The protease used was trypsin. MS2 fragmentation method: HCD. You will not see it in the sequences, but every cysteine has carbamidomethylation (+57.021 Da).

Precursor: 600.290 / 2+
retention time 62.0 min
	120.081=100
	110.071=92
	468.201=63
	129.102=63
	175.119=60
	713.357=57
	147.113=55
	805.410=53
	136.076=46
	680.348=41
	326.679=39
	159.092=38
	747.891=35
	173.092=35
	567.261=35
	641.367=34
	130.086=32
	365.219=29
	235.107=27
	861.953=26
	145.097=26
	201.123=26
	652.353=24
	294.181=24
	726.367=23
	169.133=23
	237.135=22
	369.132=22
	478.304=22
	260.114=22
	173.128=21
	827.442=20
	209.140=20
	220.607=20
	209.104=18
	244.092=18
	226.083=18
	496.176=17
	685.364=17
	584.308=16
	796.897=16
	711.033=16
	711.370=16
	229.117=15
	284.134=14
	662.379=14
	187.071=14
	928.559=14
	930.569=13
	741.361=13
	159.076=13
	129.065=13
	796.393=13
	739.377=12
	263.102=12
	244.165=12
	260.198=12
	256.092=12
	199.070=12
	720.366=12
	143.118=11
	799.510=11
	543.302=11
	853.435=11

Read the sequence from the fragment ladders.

The precursor ion (m/z 600.290, charge 2+) has a neutral mass of 1198.565 Da.

Here is the y series, read from the C-terminus and starting from water plus a proton (19.018):
y1 147.113: +128.095 = K
y2 294.181: +147.068 = F
y3 365.219: +71.038 = A
y4 478.304: +113.085 = L/I
y5 641.367: +163.063 = Y
y6 827.442: +186.075 = W
How far from the last y ion to MH+? 372.13 = unidentified residues

So far the sequence reads [gap 372.13]WYLAFK, with masses in place of the unread parts. Mass does not tell L from I, so L stands for either.

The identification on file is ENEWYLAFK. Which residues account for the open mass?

ENE accounts for the 372.13 gap (calc. 372.128).
The peptide's calculated mass is 1198.566 Da.

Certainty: 0.99
Annotation:
120.081,imm. F
129.102,y1-H2O
130.086,y1-NH3
136.076,imm. Y
147.113,y1
159.092,imm. W
226.083,b2-H2O
244.092,b2
294.181,y2
365.219,y3
478.304,y4
641.367,y5
827.442,y6